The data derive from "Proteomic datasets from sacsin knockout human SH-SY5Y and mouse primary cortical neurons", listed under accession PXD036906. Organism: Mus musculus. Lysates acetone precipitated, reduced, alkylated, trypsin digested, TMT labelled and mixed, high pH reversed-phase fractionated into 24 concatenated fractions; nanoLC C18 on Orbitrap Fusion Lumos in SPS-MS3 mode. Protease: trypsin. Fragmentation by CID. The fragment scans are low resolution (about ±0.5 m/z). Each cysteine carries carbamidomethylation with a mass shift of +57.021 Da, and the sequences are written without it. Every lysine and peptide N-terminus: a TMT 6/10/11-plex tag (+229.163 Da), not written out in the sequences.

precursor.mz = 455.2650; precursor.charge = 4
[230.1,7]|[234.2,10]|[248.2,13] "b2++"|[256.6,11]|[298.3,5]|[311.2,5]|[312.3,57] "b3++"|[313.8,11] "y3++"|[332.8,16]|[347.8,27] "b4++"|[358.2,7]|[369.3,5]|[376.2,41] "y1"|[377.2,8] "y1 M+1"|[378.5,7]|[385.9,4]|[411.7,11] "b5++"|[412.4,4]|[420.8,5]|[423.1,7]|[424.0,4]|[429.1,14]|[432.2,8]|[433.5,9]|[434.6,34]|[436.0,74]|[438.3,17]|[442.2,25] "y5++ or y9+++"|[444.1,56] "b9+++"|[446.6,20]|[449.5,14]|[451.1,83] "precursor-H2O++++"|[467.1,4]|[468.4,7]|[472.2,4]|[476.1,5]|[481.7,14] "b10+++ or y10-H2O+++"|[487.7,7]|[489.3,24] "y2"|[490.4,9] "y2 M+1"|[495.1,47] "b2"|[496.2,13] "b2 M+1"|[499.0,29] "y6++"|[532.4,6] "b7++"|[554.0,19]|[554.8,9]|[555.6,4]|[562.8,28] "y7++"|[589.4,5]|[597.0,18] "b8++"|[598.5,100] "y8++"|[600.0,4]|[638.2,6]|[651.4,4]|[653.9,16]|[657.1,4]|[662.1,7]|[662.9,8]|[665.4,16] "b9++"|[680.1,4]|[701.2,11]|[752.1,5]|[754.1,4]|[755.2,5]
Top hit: QHQAQLQEHIK (firm, 99%)
Modifications: only the fixed ones
Elemental formula: C74[13C]8H134N22[15N]2O22
Theoretical neutral mass: 1817.0314 Da
Matched intensity: 60%
Backbone bonds with an ion: 8 of 10
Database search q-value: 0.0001
Organism: Mus musculus